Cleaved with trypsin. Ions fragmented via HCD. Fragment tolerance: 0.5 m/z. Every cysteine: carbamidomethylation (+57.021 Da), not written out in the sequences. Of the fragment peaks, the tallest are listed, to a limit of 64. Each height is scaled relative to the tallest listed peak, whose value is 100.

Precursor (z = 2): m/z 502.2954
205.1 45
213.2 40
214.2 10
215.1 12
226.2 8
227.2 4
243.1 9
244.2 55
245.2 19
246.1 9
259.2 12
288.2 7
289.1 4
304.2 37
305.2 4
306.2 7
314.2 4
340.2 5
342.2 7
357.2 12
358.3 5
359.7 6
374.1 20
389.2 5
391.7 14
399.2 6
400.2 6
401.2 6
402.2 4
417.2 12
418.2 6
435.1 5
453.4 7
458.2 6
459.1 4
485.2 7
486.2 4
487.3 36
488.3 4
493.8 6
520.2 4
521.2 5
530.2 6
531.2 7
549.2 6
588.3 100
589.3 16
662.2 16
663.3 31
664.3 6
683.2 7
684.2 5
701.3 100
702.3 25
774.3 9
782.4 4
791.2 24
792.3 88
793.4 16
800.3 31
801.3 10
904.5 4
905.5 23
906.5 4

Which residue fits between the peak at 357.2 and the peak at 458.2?
For a gap of 101.0, the match is threonine (T), with residue mass 101.0.

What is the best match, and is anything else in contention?
VLEGFTLPK
Chance of being right: 99%

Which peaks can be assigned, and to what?
b2 (213.2) | y2-H2O (226.2) | y2 (244.2) | a3 (314.2) | y3-NH3 (340.2) | b3 (342.2) | y3 (357.2) | b4 (399.2) | y4 (458.2) | y6 (662.2) | y7 (791.2) | y8 (904.5)

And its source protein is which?
Xylulose kinase (xylB, P39211), residues 128 to 136.